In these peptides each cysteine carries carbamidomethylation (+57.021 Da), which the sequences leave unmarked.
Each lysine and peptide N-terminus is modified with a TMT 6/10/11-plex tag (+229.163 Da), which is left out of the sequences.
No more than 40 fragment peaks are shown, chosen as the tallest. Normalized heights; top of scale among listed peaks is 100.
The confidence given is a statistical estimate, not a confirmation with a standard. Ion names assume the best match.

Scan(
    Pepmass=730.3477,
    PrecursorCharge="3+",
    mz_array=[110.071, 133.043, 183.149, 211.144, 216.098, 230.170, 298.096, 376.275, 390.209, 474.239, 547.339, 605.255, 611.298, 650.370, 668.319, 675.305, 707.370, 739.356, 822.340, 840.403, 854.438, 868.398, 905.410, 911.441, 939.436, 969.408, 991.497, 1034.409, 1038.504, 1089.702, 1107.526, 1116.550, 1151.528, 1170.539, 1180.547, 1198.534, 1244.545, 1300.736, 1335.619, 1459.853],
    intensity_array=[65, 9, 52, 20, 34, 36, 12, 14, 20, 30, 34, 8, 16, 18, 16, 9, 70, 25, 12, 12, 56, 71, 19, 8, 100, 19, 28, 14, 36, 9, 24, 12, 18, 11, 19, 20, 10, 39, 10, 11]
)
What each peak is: y1 (376.275), y3 (547.339), y4 (707.370), y5 (854.438), y6 (991.497), y7 (1151.528), b2 (474.239), b3 (611.298), b4 (668.319), b5 (739.356), b6 (868.398), b7 (939.436), b8 (1038.504), b9 (1198.534), a6 (840.403), a7 (911.441), a9 (1170.539), int. CH (298.096), imm(H) (110.071), imm(C(cam)) (133.043), tag ion (230.170)
What it could be:
1. EDHGAEAVCHFCGNK - 0.99
Chemical formula: C86[13C]8H143N25[15N]2O29S2
Monoisotopic mass: 2188.0196 Da
Cleavages seen: 12 of 14
Source protein: 33 kDa chaperonin (hslO, P64400)
Residues: 263-277
Residues whose order the peaks leave open: E1-D2, G13-N14

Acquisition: Sample source (organism): Staphylococcus aureus. The sample: tmt mix: ticagrelor doses and temperatures (2D thermal proteome profiling). The protease used was trypsin. Run on Q Exactive.